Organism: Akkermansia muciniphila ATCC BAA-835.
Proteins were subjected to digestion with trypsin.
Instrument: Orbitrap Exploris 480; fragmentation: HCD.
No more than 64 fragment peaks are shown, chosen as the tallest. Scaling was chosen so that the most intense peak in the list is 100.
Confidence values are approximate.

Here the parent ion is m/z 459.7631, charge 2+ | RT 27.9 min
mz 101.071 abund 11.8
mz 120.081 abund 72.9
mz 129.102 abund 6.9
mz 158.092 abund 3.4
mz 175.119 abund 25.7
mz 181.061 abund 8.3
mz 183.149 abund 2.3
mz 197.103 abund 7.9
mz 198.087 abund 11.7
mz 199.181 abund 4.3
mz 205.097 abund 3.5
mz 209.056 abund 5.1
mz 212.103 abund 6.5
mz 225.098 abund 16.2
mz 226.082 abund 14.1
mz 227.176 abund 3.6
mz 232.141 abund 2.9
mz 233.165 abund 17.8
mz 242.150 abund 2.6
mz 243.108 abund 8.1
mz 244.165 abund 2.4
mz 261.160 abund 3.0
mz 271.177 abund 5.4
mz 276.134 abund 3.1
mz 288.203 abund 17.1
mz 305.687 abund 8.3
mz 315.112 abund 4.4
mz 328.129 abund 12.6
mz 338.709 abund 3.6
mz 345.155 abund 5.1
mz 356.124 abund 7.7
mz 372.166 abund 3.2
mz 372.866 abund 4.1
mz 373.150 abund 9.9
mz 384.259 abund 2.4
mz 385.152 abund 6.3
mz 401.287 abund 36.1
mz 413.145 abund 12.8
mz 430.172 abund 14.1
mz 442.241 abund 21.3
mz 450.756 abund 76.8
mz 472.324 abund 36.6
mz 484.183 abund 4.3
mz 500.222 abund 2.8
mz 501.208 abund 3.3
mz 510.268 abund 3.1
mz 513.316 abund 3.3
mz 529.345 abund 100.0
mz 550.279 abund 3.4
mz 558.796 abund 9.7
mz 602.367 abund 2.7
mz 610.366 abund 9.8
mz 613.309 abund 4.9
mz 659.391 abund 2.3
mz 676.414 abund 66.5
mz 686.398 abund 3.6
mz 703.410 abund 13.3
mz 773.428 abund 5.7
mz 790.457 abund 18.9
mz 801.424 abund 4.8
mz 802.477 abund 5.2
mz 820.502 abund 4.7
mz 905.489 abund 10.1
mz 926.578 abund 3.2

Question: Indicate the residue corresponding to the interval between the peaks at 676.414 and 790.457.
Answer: Difference 114.043, in line with asparagine (N) (residue mass 114.043).

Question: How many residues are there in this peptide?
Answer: 8 residues.

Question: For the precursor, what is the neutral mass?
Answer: Take the m/z, subtract 1.00728, multiply what remains by 2, and you get 917.512 Da.

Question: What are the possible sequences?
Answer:
1. QNFGALLR (99%)

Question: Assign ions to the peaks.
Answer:
- y(1), 175.119
- y(2), 288.203
- y(3), 401.287
- y(4), 472.324
- y(5), 529.345
- y(6), 676.414
- y(6) 2+, 338.709
- y(7), 790.457
- b(2), 243.108
- y(1)-NH3, 158.092
- y(2)-NH3, 271.177
- y(3)-NH3, 384.259
- y(6)-NH3, 659.391
- y(7)-NH3, 773.428
- b(2)-H2O, 225.098
- b(2)-NH3, 226.082
- b(3)-H2O, 372.166
- b(3)-NH3, 373.150
- b(4)-NH3, 430.172
- b(5)-H2O, 500.222
- b(5)-NH3, 501.208
- b(6)-H2O, 613.309
- a(1), 101.071
- parent-H2O 2+, 450.756
- int. LL-CO, 199.181
- int. FG, 205.097
- int. LL, 227.176
- int. GAL, 242.150
- int. FGA, 276.134
- immonium F, 120.081

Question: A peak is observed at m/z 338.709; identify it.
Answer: Ion y(6) 2+ is the peak at m/z 338.709: the last 6 residues (FGALLR), charge 2+.